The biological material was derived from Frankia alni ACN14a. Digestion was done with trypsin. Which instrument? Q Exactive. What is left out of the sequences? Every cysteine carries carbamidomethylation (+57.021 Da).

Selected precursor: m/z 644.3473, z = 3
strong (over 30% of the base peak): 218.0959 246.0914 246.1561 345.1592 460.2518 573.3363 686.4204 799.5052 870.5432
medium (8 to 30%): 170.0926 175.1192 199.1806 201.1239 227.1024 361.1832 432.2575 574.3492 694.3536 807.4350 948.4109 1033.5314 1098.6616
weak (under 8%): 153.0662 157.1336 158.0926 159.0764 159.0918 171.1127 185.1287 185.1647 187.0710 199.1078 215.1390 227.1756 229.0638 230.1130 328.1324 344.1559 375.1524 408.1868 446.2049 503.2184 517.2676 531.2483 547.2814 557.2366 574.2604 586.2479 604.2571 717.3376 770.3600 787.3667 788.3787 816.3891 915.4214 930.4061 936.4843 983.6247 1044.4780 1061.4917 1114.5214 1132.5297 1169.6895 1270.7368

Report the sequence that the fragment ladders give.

Precursor m/z 644.3473 at 3+ works out to 1930.020 Da neutral mass.

In the y series, reading runs from the C-terminus and begins at water plus a proton (19.018):
y1 175.1192: +156.1014 = R
y2 246.1561: +71.0369 = A
y3 361.1832: +115.0271 = D
y4 460.2518: +99.0686 = V
y5 573.3363: +113.0845 = L/I
y6 686.4204: +113.0841 = L/I
y7 799.5052: +113.0848 = L/I
y8 870.5432: +71.0380 = A
y9 983.6247: +113.0815 = L/I
y10 1098.6616: +115.0369 = D
y11 1169.6895: +71.0279 = A
y12 1270.7368: +101.0473 = T
Final y -> MH+: 660.29 = a gap (residues unknown)

Start at 1.007 (a proton) and follow the b series from the N-terminus:
b2 246.0914: +245.0841 = a gap, perhaps M + N
b3 345.1592: +99.0678 = V
b4 446.2049: +101.0457 = T
b ion 574.2604: +128.0555 = a gap, perhaps Q, or A + G
b ion 948.4109: +374.1505 = a gap (residues unknown)
b ion 1061.4917: +113.0808 = L/I
b ion 1132.5297: +71.0380 = A

Across the two ladders, b 574.2604 to the complement of y 1270.7368: 87.04 = S

That gives {245.0841}VT{128.0555}STADLALLLVDAR; these steps do not settle the rest. Leu and Ile weigh the same, so both are written L.

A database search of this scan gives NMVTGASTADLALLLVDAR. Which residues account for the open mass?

245.0841 = NM (calculated 245.083)
128.0555 = GA (calculated 128.059)
The whole peptide comes to 1930.019 Da, against 1930.020 measured.

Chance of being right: 99%
Ions assigned: y1 (175.12), y2 (246.16), y3 (361.18), y4 (460.25), y5 (573.34), y6 (686.42), y7 (799.51), y8 (870.54), y9 (983.62), y10 (1098.66), y11 (1169.69), y12 (1270.74), b2 (246.09), b3 (345.16), b4 (446.20), b6 (574.26), b10 (948.41), b11 (1061.49), b12 (1132.53), y1-NH3 (158.09), y3-NH3 (344.16), b2-NH3 (229.06), b3-NH3 (328.13), b6-NH3 (557.24), b10-H2O (930.41), b12-H2O (1114.52), a2 (218.10), int LA-CO (157.13), int TG (159.08), int LA (185.13), int AD (187.07), int LL-CO (199.18), int VT (201.12), int LL (227.18), int TGA (230.11), int STAD (375.15)
Looks chimeric with: VAWTAEELPELFDSAVR, charge 3, m/z 644.99; its peaks: b2 (171.11), y4 (432.26), y5 (547.28), y6 (694.35), b7 (787.37), y7 (807.44), y8 (936.48), y9 (1033.53)